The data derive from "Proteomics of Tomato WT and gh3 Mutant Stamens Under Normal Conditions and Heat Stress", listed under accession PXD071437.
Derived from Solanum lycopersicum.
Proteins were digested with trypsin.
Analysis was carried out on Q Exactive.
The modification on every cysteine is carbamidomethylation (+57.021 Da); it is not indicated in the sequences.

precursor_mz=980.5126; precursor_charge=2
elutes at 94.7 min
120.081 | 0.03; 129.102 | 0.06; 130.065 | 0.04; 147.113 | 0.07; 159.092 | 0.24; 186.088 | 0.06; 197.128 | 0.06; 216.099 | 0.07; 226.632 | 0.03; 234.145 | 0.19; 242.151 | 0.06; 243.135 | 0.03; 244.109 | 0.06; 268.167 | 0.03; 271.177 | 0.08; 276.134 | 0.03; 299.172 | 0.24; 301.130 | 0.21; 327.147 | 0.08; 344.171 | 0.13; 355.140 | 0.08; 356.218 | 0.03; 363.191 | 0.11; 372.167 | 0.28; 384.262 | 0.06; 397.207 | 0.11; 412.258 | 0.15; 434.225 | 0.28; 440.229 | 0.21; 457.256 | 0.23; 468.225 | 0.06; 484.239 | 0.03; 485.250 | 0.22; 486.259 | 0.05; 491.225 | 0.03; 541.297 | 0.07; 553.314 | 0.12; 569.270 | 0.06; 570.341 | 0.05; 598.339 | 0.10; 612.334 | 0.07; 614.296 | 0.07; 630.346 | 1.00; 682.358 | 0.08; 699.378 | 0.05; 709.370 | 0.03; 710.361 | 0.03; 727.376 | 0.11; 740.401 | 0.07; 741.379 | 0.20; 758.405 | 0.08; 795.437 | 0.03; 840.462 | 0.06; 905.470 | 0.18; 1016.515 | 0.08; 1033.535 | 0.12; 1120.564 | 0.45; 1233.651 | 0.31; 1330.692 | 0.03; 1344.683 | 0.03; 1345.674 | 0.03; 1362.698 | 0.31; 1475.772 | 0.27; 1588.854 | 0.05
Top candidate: WGGALLELSQFQPVAESK (0.99)
Formula: C90H138N22O27
Calculated mass: 1959.0102 Da
Matched intensity: 84%
Protein match: Mitochondrial import receptor subunit TOM20 (A0A3Q7F2H4)
Location: 37-54
Order not fixed by the main ion series: W1-G2, P13-V14
Ions assigned:
147.113  y1+
234.145  y2+
363.191  y3+
434.225  y4+
630.346  y6+
758.405  y7+
905.470  y8+
1033.535  y9+
1120.564  y10+
1233.651  y11+
1362.698  y12+
1475.772  y13+
1588.854  y14+
244.109  b2+
301.130  b3+
372.167  b4+
485.250  b5+
598.339  b6+
727.376  b7+
840.462  b8+
1330.692  b12+
129.102  y1-H2O+
612.334  y6-H2O+
740.401  y7-H2O+
741.379  y7-NH3+
1016.515  y9-NH3+
1344.683  y12-H2O+
1345.674  y12-NH3+
709.370  b7-H2O+
344.171  a4+
457.256  a5+
570.341  a6+
699.378  a7+
186.088  int GGA
197.128  int PV
216.099  int SQ
242.151  int GAL
243.135  int LE
268.167  int PVA
276.134  int QF
299.172  int GGAL
356.218  int LLE
397.207  int PVAE
484.239  int PVAES
491.225  int SQFQ
120.081  imm(F)
159.092  imm(W)